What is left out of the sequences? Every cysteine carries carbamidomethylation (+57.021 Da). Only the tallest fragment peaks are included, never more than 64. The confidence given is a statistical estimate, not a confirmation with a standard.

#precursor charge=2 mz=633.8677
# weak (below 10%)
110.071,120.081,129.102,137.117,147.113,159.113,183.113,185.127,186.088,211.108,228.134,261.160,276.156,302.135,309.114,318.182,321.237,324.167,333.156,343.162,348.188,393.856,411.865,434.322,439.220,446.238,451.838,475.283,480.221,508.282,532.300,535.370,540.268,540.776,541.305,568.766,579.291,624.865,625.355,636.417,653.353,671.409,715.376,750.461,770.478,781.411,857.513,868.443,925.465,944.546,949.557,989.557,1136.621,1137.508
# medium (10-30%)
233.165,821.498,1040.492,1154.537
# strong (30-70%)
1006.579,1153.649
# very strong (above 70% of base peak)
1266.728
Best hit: IFGQANTTLK(+8.01)R(+10.01) [near certain]
Modified residues: a heavy SILAC label on K10 and a heavy SILAC label on R11
Matched intensity: 64%
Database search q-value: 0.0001
Taxon: Homo sapiens
Precursor neutral mass: 1265.721 Da
Order not fixed by the main ion series: none
Fragment matches: 185.127 y1 +R(+10.01); 321.237 y2 +K(+8.01); 434.322 y3 +L; 535.370 y4 +T; 636.417 y5 +T; 750.461 y6 +N; 821.498 y7 +A; 949.557 y8 +Q; 475.283 y8^2; 1006.579 y9 +G; 1153.649 y10 +F; 261.160 b2 +IF; 318.182 b3 +G; 446.238 b4 +Q; 989.557 y9-17; 1136.621 y10-17; 233.165 a2; 624.865 precursor-18^2; 625.355 precursor-17^2; 1266.728 precursor; 333.156 internal FGQ; 120.081 immonium F

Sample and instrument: This one is from Homo sapiens. The sample: strain: Jurkat T cells with heavy-labelled Raji B cells; material: PD-1-OST affinity-purified complexes from cell lysate; extract: Strep-Tactin affinity purification. Proteins were cut into peptides with trypsin. Instrument of acquisition: Orbitrap Fusion Lumos. Where isotope peaks gave a fragment's charge, it was converted to its singly charged m/z.